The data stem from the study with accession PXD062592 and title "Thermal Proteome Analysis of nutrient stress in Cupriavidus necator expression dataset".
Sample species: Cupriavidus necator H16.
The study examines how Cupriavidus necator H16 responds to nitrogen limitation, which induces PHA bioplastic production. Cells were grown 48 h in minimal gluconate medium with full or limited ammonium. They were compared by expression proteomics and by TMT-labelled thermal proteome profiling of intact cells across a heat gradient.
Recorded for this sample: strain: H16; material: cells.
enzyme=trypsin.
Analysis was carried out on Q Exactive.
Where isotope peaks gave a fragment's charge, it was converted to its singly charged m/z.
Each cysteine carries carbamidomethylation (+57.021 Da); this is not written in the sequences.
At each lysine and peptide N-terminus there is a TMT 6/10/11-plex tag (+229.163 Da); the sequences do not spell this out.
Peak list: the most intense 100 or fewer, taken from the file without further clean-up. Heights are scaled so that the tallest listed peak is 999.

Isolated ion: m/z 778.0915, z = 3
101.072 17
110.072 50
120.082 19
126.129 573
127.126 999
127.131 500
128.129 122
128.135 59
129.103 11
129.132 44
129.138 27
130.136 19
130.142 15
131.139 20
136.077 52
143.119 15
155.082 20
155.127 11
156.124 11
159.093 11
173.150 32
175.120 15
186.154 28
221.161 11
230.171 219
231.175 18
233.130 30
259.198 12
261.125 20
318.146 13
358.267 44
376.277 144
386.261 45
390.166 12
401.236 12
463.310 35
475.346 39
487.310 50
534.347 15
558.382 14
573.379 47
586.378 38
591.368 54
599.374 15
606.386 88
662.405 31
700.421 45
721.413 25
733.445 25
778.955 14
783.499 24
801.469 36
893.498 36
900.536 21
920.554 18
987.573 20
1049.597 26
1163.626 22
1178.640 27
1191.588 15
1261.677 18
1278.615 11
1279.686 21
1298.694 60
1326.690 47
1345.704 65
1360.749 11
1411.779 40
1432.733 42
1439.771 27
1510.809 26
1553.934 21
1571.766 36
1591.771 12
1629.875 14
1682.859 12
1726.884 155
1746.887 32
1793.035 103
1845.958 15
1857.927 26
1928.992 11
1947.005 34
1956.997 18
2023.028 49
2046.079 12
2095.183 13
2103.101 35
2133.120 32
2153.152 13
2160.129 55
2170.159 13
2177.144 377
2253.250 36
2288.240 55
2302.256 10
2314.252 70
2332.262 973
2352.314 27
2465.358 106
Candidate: unassigned
Measured neutral mass: 2331.253 Da